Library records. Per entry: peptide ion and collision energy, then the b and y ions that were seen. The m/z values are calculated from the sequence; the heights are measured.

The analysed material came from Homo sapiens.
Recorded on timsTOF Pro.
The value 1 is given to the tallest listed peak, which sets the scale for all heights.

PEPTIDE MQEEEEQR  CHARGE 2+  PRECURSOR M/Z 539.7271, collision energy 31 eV
432.220 [1.000] <y3>; 561.263 [0.815] <y4>; 690.305 [0.769] <y5>; 819.348 [0.831] <y6>; 947.406 [0.377] <y7>

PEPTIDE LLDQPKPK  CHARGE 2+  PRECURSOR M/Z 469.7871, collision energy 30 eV
244.166 [0.395] <y2>; 342.202 [0.807] <b3>; 372.261 [0.629] <y3>; 469.313 [1.000] <y4>; 597.372 [0.202] <y5>
712.399 [0.645] <y6>; 825.483 [0.718] <y7>

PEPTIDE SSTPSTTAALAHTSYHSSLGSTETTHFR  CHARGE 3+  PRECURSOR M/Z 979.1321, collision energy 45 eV
560.294 [0.919] <y4>; 661.342 [1.000] <y5>; 730.350 [0.782] <y13^2>; 891.432 [0.677] <y7>; 978.464 [0.266] <y8>
979.466 [0.927] <b20^2>; 1035.485 [0.395] <y9>; 1066.511 [0.645] <y19^2>; 1137.549 [0.500] <y21^2>; 1188.072 [0.855] <y22^2>
1235.601 [0.476] <y11>; 1330.639 [0.855] <y25^2>

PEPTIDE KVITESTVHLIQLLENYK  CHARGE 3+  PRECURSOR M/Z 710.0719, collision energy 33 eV
341.255 [0.712] <b3>; 424.219 [0.536] <y3>; 498.280 [0.882] <b9^2>; 553.262 [0.484] <y4>; 554.822 [0.431] <b10^2>
611.364 [0.216] <b11^2>; 635.861 [0.627] <y10^2>; 658.377 [0.784] <b6>; 666.346 [0.235] <y5>; 731.935 [0.582] <b13^2>
759.425 [0.405] <b7>; 779.430 [0.523] <y6>; 779.435 [0.307] <y13^2>; 788.477 [0.281] <b14^2>; 858.493 [0.529] <b8>
894.481 [0.516] <y15^2>; 907.488 [0.706] <y7>; 910.020 [0.954] <b16^2>; 951.023 [0.647] <y16^2>; 995.552 [0.059] <b9>
1000.557 [1.000] <y17^2>; 1020.572 [0.712] <y8>; 1133.656 [0.346] <y9>; 1270.715 [0.451] <y10>

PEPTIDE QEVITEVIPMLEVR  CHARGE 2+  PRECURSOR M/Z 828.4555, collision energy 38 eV
357.177 [1.000] <b3>; 403.230 [0.611] <y3>; 516.314 [0.566] <y4>; 700.351 [0.343] <b6>; 744.407 [0.469] <y6>
799.420 [0.343] <b7>; 857.491 [0.486] <y7>; 912.504 [0.292] <b8>; 956.560 [0.680] <y8>; 1085.602 [0.177] <y9>
1186.650 [0.491] <y10>; 1299.734 [0.189] <y11>

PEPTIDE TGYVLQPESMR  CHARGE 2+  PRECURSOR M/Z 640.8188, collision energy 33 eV
322.140 [0.588] <b3>; 421.208 [0.922] <b4>; 522.234 [0.630] <y4>; 534.292 [0.115] <b5>; 619.287 [0.385] <y5>
662.351 [0.620] <b6>; 747.345 [1.000] <y6>; 860.429 [0.599] <y7>; 959.498 [0.229] <y8>; 975.478 [0.328] <b9>
1122.561 [0.344] <y9>

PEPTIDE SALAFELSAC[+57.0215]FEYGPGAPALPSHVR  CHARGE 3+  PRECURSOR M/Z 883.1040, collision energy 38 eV
272.160 [0.578] <b3>; 343.198 [0.584] <b4>; 490.266 [0.410] <b5>; 498.278 [0.422] <y4>; 551.312 [0.566] <y11^2>
579.823 [0.578] <y12^2>; 595.331 [0.783] <y5>; 619.309 [0.434] <b6>; 708.415 [0.765] <y6>; 725.875 [0.621] <y14^2>
732.393 [0.367] <b7>; 779.452 [0.355] <y7>; 819.425 [0.319] <b8>; 876.505 [0.837] <y8>; 879.425 [0.560] <y16^2>
914.944 [0.289] <y17^2>; 947.542 [0.681] <y9>; 958.460 [1.000] <y18^2>; 1004.564 [0.259] <y10>; 1015.002 [0.988] <y19^2>
1079.523 [0.603] <y20^2>; 1101.616 [0.235] <y11>; 1153.057 [0.524] <y21^2>; 1158.638 [0.482] <y12>; 1188.576 [0.518] <y22^2>
1321.701 [0.241] <y13>; 1450.744 [0.259] <y14>; 1489.667 [0.259] <b13>